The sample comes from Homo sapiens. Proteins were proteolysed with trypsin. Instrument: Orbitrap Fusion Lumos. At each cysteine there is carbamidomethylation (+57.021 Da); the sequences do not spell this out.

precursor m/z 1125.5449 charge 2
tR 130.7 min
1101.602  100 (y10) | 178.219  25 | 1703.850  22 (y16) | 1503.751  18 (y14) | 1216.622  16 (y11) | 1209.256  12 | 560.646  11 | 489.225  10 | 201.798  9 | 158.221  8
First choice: FENGVAEGMVDPSLNPISAFR
Est. probability: 0.60
Observed mass: 2249.075 Da